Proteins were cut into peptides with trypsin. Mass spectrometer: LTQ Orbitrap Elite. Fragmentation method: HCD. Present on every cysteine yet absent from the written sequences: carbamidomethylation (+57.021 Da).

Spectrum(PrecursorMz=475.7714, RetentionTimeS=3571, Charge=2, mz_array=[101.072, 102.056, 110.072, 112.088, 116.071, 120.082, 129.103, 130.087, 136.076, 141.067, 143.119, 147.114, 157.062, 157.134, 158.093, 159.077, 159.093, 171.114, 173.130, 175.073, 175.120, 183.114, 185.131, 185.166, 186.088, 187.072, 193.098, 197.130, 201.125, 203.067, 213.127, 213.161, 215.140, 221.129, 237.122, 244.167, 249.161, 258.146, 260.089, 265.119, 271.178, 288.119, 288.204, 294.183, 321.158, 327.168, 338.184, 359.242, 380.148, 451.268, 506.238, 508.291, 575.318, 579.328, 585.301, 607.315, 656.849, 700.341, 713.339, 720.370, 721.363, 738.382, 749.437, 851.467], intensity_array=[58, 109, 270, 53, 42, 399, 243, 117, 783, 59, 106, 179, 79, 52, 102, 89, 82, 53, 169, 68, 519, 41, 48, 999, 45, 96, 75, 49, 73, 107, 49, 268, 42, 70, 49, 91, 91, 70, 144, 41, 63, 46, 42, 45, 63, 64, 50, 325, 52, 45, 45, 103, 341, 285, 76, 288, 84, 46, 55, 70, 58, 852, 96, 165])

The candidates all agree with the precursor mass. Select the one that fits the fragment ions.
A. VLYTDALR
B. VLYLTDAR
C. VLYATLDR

Chosen: A (VLYTDALR). Matching the b and y ions to the spectrum gives 7 for A, 5 for B and 5 for C.

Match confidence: 0.99
Peak annotations: a2 (185.166) | y6 (738.382) | imm(Y) (136.076) | y1 (175.120) | y5 (575.318) | y3 (359.242) | b2 (213.161) | y7 (851.467) | y1-NH3 (158.093) | internal DA (187.072) | internal DA-CO (159.077) | y6-H2O (720.370) | y2-NH3 (271.178) | imm(R-NH3) (112.088) | internal YTD (380.148) | internal AL-CO (157.134) | internal YT-CO (237.122) | internal AL (185.131) | internal TDA (288.119) | y2 (288.204) | internal YT (265.119)